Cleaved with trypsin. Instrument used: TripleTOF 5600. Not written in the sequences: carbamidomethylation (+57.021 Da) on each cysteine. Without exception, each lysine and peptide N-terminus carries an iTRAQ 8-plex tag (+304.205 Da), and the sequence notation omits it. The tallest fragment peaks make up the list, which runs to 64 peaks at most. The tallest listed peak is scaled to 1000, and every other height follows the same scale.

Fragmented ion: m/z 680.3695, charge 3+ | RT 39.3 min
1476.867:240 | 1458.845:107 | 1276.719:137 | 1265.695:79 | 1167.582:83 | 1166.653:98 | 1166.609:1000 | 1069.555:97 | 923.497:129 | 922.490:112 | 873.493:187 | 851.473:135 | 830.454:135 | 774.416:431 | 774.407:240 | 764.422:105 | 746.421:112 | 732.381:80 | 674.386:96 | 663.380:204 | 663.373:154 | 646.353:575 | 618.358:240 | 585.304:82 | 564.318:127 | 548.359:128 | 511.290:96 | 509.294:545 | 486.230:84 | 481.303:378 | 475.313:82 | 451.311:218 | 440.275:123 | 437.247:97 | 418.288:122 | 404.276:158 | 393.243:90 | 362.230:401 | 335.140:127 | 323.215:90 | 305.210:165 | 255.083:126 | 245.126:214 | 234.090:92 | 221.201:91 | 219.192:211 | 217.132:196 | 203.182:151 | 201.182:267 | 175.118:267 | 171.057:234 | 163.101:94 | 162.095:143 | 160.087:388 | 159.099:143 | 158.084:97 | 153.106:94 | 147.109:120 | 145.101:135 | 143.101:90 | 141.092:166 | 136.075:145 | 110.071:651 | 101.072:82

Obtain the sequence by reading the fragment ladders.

The precursor ion (m/z 680.3695, charge 3+) has a neutral mass of 2038.087 Da.

y series read C-terminus first; origin at water plus a proton (19.018):
y1 175.118: +156.100 = R
y(n) 564.318: +389.200 = a gap of unknown composition
y(n) 663.380: +99.062 = V
y(n) 764.422: +101.042 = T
y(n) 851.473: +87.051 = S
y(n) 922.490: +71.017 = A
y(n) 1069.555: +147.065 = F
y(n) 1166.609: +97.054 = P
y(n) 1265.695: +99.086 = V
Delta mass, final y ion to intact peptide (MH+): 773.40 = a gap of unknown composition

Stepping through the b ions from the N-terminus, beginning from a proton (1.007):
b1 362.230: +361.223 = G with the terminal +304.21
b2 509.294: +147.064 = F
b3 646.353: +137.059 = H
b4 774.416: +128.063 = Q
b5 873.493: +99.077 = V

Combined: GFHQVPFASTV(389.200 Da)R. These steps give only the mass of each gap.

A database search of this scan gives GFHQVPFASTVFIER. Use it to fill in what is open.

FIE accounts for the 389.200 gap (calc. 389.195).
Its calculated mass is 2038.094 Da, and the precursor gives 2038.087.

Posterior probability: 0.99
Identified fragments: imm. Q = 101.072, imm. H = 110.071, y1 = 175.118, internal PF-CO = 217.132, internal PF = 245.126, whole tag = 305.210, b1 = 362.230, b5++ = 437.247, a2 = 481.303, b2 = 509.294, y4 = 564.318, a3 = 618.358, b3 = 646.353, y5 = 663.380, y6-H2O = 746.421, y6 = 764.422, b4 = 774.416, y7 = 851.473, b5 = 873.493, y8 = 922.490, y8 13C = 923.497, y9 = 1069.555, y10 = 1166.609, y11 = 1265.695